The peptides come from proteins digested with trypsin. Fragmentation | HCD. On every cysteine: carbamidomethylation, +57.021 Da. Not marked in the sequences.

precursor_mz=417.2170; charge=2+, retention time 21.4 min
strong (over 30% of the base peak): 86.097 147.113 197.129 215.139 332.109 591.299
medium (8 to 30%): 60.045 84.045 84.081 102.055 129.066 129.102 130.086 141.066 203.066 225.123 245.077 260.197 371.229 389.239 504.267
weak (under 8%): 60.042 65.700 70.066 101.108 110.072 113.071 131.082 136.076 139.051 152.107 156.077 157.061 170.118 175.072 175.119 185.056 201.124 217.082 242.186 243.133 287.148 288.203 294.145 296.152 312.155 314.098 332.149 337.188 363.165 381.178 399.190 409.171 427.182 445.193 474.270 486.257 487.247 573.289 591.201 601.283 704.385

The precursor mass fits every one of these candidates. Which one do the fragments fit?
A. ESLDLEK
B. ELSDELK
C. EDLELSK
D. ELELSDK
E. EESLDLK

ELSDELK, labeled B.

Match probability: 99%
Fragment assignments: 147.113 y1 | 260.197 y2 | 389.239 y3 | 504.267 y4 | 591.299 y5 | 296.152 y5²⁺ | 704.385 y6 | 243.133 b2 | 445.193 b4 | 129.102 y1-H2O | 130.086 y1-NH3 | 242.186 y2-H2O | 371.229 y3-H2O | 486.257 y4-H2O | 573.289 y5-H2O | 287.148 y5-H2O²⁺ | 225.123 b2-H2O | 312.155 b3-H2O | 427.182 b4-H2O | 102.055 a1 | 215.139 a2 | 175.072 internal SD-CO | 185.056 internal SD-H2O | 201.124 internal LS | 203.066 internal SD | 217.082 internal DE-CO | 245.077 internal DE | 314.098 internal SDE-H2O | 332.109 internal SDE | 60.045 immonium S | 84.045 immonium E-H2O | 84.081 immonium K-NH3 | 86.097 immonium L/I | 101.108 immonium K